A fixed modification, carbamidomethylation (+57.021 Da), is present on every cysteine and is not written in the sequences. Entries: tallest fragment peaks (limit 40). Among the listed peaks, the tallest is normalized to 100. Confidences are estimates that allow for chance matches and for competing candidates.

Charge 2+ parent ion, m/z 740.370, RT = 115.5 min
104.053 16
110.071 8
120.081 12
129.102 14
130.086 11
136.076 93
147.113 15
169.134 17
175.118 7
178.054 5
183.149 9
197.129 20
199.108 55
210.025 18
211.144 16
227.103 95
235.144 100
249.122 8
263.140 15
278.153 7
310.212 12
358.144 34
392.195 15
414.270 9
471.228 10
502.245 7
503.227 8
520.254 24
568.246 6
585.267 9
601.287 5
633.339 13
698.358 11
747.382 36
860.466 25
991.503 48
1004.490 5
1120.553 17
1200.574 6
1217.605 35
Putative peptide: YVPEMLNIQNMK
Assignment confidence: secure, 99%
Modifications: none; Bonds covered: 10 of 11; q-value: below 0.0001; From protein: Uncharacterized protein (LtaPh_2824300, A0A640KLN4); Taxon: Leishmania tarentolae; Observed mass: 1478.725 Da; Residues the ladder does not order: Y1-V2
Explained peaks:
104.053 16 M immonium
110.071 8 unknown
120.081 12 unknown
129.102 14 y1-H2O
130.086 11 y1-NH3
136.076 93 Y immonium
147.113 15 y1
169.134 17 internal VP-CO
175.118 7 unknown
178.054 5 unknown
183.149 9 unknown
197.129 20 internal VP
199.108 55 internal PE-CO
210.025 18 unknown
211.144 16 unknown
227.103 95 internal PE
235.144 100 a2
249.122 8 unknown
263.140 15 b2
278.153 7 y2
310.212 12 unknown
358.144 34 internal PEM
392.195 15 y3
414.270 9 unknown
471.228 10 b4-H2O
502.245 7 y4-H2O
503.227 8 y4-NH3
520.254 24 y4
568.246 6 unknown
585.267 9 internal PEMLN
601.287 5 unknown
633.339 13 y5
698.358 11 internal PEMLNI
747.382 36 y6
860.466 25 y7
991.503 48 y8
1004.490 5 unknown
1120.553 17 y9
1200.574 6 y10-NH3
1217.605 35 y10

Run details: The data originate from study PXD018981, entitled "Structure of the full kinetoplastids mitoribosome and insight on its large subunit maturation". The study covers Leishmania tarentolae and Trypanosoma cruzi cruzi. Peptides were generated by digestion with trypsin. Instrument | Q Exactive.